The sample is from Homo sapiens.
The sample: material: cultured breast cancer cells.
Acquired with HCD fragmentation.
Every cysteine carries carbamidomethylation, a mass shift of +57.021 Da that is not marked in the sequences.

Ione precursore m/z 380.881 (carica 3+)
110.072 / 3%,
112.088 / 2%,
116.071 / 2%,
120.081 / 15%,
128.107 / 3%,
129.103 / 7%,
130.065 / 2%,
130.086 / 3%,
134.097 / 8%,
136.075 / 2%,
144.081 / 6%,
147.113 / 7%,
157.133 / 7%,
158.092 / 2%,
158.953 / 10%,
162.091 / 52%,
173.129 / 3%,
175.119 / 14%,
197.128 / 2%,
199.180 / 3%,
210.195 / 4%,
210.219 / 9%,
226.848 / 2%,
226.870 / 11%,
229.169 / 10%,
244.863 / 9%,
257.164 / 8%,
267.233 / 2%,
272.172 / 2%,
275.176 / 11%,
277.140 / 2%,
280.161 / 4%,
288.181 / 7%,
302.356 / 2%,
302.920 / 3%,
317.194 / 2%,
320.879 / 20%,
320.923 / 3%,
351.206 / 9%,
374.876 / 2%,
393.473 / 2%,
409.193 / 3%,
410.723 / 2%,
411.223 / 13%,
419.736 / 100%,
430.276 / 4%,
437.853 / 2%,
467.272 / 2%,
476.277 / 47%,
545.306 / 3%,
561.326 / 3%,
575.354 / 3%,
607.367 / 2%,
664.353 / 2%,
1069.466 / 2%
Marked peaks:
immonium H	110.07
immonium R-NH3	112.09
immonium F	120.08
y1-NH3+	158.09
a1+	162.09
y1+	175.12
a2+	275.18
y7+++	280.16
y3+	317.19
y6++	351.21
precursor-H2O+++	374.88
int HRD	409.19
y7-NH3++	411.22
y7++	419.74
y4+	430.28
y8-H2O++	467.27
y8++	476.28
y5+	545.31
Plausible peptides:
1) [+42.0106]-FIHRDLAAR, probability 0.70
2) [+42.0106]-FLHRDLAAR, probability 0.25